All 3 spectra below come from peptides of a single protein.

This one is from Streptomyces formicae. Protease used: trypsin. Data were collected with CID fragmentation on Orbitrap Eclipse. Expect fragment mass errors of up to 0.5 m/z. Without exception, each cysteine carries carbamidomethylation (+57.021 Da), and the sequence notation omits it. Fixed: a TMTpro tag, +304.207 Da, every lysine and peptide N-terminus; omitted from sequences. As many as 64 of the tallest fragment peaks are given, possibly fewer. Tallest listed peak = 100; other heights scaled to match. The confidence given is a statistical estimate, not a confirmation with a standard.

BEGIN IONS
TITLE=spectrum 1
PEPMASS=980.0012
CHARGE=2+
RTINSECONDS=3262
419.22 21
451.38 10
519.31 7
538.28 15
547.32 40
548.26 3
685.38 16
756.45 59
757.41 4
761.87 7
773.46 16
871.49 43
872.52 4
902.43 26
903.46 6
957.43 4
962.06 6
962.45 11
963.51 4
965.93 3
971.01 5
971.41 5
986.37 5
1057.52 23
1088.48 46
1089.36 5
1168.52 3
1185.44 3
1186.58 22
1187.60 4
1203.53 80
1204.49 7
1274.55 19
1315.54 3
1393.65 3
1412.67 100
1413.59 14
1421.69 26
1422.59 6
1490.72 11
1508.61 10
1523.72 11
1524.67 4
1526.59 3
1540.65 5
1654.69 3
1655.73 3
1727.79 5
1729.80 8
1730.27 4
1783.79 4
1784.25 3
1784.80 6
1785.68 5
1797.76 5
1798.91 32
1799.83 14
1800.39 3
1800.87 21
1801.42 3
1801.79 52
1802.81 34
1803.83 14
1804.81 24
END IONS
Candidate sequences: {"NQPEEADDAFSK": "99%"}
Assignments: 451.38 y1 | 538.28 y2 | 685.38 y3 | 756.45 y4 | 871.49 y5 | 986.37 y6 | 1057.52 y7 | 1186.58 y8 | 1315.54 y9 | 1412.67 y10 | 1540.65 y11 | 419.22 b1 | 547.32 b2 | 773.46 b4 | 902.43 b5 | 1088.48 b7 | 1203.53 b8 | 1274.55 b9 | 1421.69 b10 | 1508.61 b11 | 1168.52 y8-18 | 1523.72 y11-17 | 761.87 y11-18(2+) | 1185.44 b8-18 | 1490.72 b11-18 | 519.31 a2 | 1393.65 a10 | 971.01 p-18(2+) | 548.26 b2 M+1 | 757.41 y4 M+1 | 872.52 y5 M+1 | 903.46 b5 M+1 | 1089.36 b7 M+1 | 1187.60 y8 M+1 | 1204.49 b8 M+1 | 1413.59 y10 M+1 | 1422.59 b10 M+1 | 1524.67 y11-17 M+1

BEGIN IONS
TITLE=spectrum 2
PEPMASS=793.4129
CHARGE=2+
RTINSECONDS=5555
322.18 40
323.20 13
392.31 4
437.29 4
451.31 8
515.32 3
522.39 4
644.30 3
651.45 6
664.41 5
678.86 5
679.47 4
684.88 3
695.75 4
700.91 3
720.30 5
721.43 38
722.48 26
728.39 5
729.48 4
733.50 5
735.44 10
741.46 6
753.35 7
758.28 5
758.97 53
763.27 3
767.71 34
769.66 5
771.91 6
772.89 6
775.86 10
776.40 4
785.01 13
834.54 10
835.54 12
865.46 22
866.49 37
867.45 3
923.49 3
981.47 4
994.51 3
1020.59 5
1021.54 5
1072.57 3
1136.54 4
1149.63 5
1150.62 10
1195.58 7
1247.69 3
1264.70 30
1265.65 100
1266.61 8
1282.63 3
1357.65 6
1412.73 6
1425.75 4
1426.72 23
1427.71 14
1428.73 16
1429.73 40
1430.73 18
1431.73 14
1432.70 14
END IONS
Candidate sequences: {"STLDIWEDFR": "99%"}
Assignments: 322.18 y2 | 437.29 y3 | 865.46 y6 | 392.31 b1 | 721.43 b4 | 834.54 b5 | 1020.59 b6 | 1149.63 b7 | 1264.70 b8 | 1247.69 b8-17

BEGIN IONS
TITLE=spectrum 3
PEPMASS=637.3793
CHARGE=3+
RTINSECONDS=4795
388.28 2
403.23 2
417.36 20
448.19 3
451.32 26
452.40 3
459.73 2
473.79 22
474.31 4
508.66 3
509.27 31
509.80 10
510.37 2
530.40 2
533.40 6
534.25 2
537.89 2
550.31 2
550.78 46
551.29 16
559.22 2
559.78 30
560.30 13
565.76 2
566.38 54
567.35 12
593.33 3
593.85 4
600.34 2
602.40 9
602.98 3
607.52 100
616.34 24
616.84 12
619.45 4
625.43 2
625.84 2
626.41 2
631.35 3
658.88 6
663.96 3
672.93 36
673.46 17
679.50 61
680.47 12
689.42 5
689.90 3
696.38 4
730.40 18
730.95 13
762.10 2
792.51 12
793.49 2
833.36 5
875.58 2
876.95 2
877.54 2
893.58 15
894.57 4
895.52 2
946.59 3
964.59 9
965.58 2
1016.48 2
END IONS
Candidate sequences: {"VEYHLATLIDK": "99%"}
Assignments: 451.32 y1 | 566.38 y2 | 679.50 y3 | 792.51 y4 | 893.58 y5 | 964.59 y6 | 689.42 y9(2+) | 533.40 b2 | 696.38 b3 | 833.36 b4 | 417.36 b4(2+) | 946.59 b5 | 509.27 b6(2+) | 559.78 b7(2+) | 616.34 b8(2+) | 672.93 b9(2+) | 730.40 b10(2+) | 550.78 b7-18(2+) | 473.79 b5(2+) or y6-18(2+) | 452.40 y1 M+1 | 534.25 b2 M+1 | 567.35 y2 M+1 | 680.47 y3 M+1 | 793.49 y4 M+1 | 894.57 y5 M+1 | 965.58 y6 M+1

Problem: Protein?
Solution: Putative membrane protein (KY5_2011c, A0A291Q5N9).

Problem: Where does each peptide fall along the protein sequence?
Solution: STLDIWEDFR (92-101), VEYHLATLIDK (127-137), NQPEEADDAFSK (170-181).

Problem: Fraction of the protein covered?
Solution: 33 of 261 amino acid residues (13%).